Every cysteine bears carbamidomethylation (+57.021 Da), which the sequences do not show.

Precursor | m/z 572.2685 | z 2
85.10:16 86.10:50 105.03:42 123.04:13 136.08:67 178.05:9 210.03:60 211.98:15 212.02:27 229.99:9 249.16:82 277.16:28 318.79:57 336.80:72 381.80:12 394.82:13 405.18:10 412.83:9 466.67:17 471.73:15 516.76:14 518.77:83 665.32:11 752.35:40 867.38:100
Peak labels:
665.32 → y6
752.35 → y7 +S
867.38 → y8 +D
277.16 → b2 +LY
249.16 → a2
86.10 → immonium L/I
136.08 → immonium Y
Proposed peptide: LYDSSTNTSR
How sure: fairly confident, 90%
Modified residues: none
Formula: C46H74N14O20
Calculated mass: 1142.5204 Da
Error: +1.8 ppm
Share of listed intensity explained: 43%
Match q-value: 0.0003
Order not fixed by the main ion series: L1-Y2, S5-R10

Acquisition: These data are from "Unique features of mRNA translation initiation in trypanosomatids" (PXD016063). Organisms in this study: Leishmania tarentolae and Trypanosoma cruzi strain CL Brener. Proteins precipitated with ammonium acetate in methanol, trypsin digested, analysed by nanoLC-MS/MS on a Q Exactive Plus with EASY-nLC 1000. The proteins underwent trypsin digestion.